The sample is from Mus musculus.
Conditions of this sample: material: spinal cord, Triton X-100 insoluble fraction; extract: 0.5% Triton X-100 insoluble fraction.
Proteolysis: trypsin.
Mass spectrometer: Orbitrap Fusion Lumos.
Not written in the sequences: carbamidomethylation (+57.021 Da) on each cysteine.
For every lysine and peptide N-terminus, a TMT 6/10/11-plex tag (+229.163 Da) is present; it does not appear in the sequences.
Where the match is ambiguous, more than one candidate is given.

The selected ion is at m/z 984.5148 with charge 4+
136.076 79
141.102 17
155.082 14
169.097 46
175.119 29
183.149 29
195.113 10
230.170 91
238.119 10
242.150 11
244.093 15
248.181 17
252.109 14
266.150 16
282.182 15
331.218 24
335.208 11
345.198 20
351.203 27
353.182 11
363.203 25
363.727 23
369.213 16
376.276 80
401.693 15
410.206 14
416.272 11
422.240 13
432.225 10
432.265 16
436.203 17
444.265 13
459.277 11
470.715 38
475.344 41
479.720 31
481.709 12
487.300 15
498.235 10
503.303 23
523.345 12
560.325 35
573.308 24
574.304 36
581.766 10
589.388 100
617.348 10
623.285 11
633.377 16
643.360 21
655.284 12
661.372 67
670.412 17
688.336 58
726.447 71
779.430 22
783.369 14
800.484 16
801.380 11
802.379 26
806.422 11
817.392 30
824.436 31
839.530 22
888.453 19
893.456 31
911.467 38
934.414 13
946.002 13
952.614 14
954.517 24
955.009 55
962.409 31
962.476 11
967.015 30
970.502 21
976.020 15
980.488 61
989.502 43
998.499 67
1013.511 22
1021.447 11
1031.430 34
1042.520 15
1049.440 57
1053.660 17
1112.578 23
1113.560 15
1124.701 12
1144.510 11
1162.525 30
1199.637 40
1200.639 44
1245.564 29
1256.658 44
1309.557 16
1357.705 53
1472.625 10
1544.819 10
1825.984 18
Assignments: y1 = 175.119, y4 = 487.300, y8 = 888.453, y9 = 989.502, y11 = 1199.637, y12 = 1256.658, y13 = 1357.705, b1 = 331.218, b2 = 432.265, b3 = 503.303, b4 = 560.325, b5 = 661.372, b6 = 824.436, b7 = 911.467, b8 = 998.499, b5-H2O = 643.360, b6-H2O = 806.422, b7-H2O = 893.456, b8-H2O = 980.488, a5 = 633.377, a8 = 970.502, internal PPA = 266.150, internal PAL = 282.182, internal PPAS = 353.182, internal PPPA = 363.203, internal PALS = 369.213, immonium Y = 136.076, intact tag = 230.170, y11 13C = 1200.639
First choice: TTAGTYSSPPPASYSTLQAPALSVTGPITANSEQIAR [fairly confident]
Formula: C169[13C]4H277N44[15N]O59 | Error: +3.5 ppm | Protein's organism: Mus musculus | Residues the ladder does not order: P9-V24, P27-I28, A30-E33, Q34-A36